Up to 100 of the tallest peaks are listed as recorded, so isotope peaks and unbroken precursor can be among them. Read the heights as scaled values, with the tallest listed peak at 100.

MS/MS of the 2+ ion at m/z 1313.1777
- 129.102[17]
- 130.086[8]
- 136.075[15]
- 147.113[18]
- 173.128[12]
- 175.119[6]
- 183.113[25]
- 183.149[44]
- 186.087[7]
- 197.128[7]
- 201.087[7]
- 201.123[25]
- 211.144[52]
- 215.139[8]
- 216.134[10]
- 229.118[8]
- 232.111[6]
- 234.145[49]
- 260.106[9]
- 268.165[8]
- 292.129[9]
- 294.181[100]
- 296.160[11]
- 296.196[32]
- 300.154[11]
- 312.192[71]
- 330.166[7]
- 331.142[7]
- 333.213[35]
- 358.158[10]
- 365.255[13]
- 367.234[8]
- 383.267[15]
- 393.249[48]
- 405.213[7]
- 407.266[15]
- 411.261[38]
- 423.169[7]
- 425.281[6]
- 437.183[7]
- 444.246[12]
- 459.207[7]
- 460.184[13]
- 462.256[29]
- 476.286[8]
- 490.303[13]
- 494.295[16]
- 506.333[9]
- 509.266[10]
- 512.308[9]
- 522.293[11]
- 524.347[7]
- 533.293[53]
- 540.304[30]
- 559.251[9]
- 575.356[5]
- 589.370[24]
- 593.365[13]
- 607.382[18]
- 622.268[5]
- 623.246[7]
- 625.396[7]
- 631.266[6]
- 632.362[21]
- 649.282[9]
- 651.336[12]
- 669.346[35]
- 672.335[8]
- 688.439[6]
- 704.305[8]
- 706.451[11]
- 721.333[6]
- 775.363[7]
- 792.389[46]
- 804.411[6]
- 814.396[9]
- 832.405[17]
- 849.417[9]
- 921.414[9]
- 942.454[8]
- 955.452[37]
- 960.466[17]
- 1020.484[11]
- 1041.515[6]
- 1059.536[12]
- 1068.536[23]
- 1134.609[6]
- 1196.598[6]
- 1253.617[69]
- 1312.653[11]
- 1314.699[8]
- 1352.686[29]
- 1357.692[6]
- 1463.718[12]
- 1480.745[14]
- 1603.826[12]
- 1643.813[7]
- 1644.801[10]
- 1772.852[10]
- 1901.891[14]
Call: VTLPLTVEEYQVGQLYC[Carbamidomethyl]VAEVSK (near certain)
PTMs: carbamidomethylation on C17 | Theoretical neutral mass: 2624.3408 Da | Precursor mass error: +0.0 ppm | Share of listed intensity explained: 75% | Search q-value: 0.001 | Protein's organism: Spodoptera frugiperda | Order not shown by the fragments: V1-T2, L3-P4
Marked peaks:
y1-H2O: 129.102
y1-NH3: 130.086
imm Y: 136.075
y1: 147.113
a2: 173.128
b2-H2O: 183.113
internal LP-CO: 183.149
internal GQ: 186.087
internal TL-H2O: 197.128
internal AE: 201.087
b2: 201.123
internal LP: 211.144
internal TL: 215.139
y2-H2O: 216.134
internal VE: 229.118
internal C[Carbamidomethyl]V-CO: 232.111
y2: 234.145
internal C[Carbamidomethyl]V: 260.106
internal YQ: 292.129
internal TLP-H2O: 294.181
b3-H2O: 296.196
internal VAE: 300.154
internal TLP: 312.192
internal TVE: 330.166
internal C[Carbamidomethyl]VA: 331.142
y3: 333.213
internal VEE: 358.158
a4: 383.267
b4-H2O: 393.249
internal QLY: 405.213
b4: 411.261
internal YC[Carbamidomethyl]V: 423.169
internal LYC[Carbamidomethyl]: 437.183
y4-H2O: 444.246
internal TVEE: 459.207
internal C[Carbamidomethyl]VAE: 460.184
y4: 462.256
b5-H2O: 506.333
b5: 524.347
y5: 533.293
internal PLTVE: 540.304
b6-H2O: 607.382
b6: 625.396
y6: 632.362
internal PLTVEE: 669.346
b7-H2O: 706.451
y7-NH3: 775.363
y7: 792.389
y8: 955.452
y9: 1068.536
y10: 1196.598
y11: 1253.617
y12: 1352.686
y13-NH3: 1463.718
y13: 1480.745
y14: 1643.813
y15: 1772.852
y16: 1901.891

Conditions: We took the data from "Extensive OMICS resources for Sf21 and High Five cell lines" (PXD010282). Species in the dataset: Spodoptera frugiperda and Trichoplusia ni. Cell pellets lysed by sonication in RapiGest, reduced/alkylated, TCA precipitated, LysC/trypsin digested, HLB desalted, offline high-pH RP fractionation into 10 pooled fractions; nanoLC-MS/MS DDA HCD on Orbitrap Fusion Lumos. Sample conditions: strain: Sf21; material: cells; extract: tryptic peptides, high pH reversed-phase prefractionated; method: MaxQuant Andromeda peak list, HCD FTMS. Digest: trypsin. Charge deconvolution was applied to those fragments whose charge was readable.